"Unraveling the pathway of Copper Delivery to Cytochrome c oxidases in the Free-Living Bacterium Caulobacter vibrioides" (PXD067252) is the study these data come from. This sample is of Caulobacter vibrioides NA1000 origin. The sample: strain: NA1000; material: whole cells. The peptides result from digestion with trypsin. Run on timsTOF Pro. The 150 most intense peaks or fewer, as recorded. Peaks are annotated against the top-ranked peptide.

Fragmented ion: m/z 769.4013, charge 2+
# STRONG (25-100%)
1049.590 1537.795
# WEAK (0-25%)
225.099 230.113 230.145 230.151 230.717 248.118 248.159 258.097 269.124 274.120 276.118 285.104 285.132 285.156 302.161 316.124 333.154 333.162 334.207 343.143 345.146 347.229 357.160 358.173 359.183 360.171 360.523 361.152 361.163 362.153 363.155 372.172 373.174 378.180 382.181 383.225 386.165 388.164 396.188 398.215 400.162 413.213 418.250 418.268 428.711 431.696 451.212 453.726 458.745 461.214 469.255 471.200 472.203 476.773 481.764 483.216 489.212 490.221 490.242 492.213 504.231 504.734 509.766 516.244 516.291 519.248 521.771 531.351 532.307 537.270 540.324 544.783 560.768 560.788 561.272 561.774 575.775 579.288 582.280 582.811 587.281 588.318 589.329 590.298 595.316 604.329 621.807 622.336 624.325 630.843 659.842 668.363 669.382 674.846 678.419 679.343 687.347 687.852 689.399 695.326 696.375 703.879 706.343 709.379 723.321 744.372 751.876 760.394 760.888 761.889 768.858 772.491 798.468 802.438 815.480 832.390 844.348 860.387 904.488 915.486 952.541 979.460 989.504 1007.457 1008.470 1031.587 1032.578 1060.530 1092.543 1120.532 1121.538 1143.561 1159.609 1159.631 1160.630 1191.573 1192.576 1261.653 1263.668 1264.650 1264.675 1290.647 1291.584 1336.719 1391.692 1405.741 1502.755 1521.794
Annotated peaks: 248.16 -> y2 +TK | 347.23 -> y3 +V | 418.27 -> y4 +A | 531.35 -> y5 +L | 678.42 -> y6 +F | 815.48 -> y7 +H | 952.54 -> y8 +H | 476.77 -> y8++ | 1049.59 -> y9 +P | 589.33 -> y10++ +Q | 668.36 -> y12++ +AS | 703.88 -> y13++ +A | 274.12 -> b3 +MAA | 361.15 -> b4 +S | 489.21 -> b5 +Q | 723.32 -> b7 +PH | 860.39 -> b8 +H | 1007.46 -> b9 +F | 504.23 -> b9++ | 1120.53 -> b10 +L | 560.77 -> b10++ | 1191.57 -> b11 +A | 1290.65 -> b12 +V | 1391.69 -> b13 +T | 230.15 -> y2-H2O | 1031.59 -> y9-H2O | 516.29 -> y9-H2O++ | 1159.63 -> y10-H2O | 624.33 -> y11-NH3++ | 659.84 -> y12-NH3++ | 343.14 -> b4-H2O | 471.20 -> b5-H2O | 587.28 -> b11-H2O++ | 687.35 -> b13-H2O++ | 333.16 -> a4 | 695.33 -> a7 | 832.39 -> a8 | 979.46 -> a9 | 1092.54 -> a10 | 760.39 -> prec-H2O++ | 1537.80 -> prec | 230.11 -> int AAS | 285.13 -> int HF | 358.17 -> int AASQ | 469.26 -> int HFLA | 519.25 -> int PHHF | 472.20 -> b5-H2O M+1 | 504.73 -> b9++ M+1 | 561.27 -> b10++ M+1 | 687.85 -> b13-H2O++ M+1 | 1121.54 -> b10 M+1 | 1160.63 -> y10-H2O M+1 | 1192.58 -> b11 M+1
Interpretation: MAASQPHHFLAVTK (prob. 99%)
Monoisotopic mass: 1536.7871 Da; Error: +0.6 ppm; Bonds covered: 13 of 13; Cleavage: one end was not made by the enzyme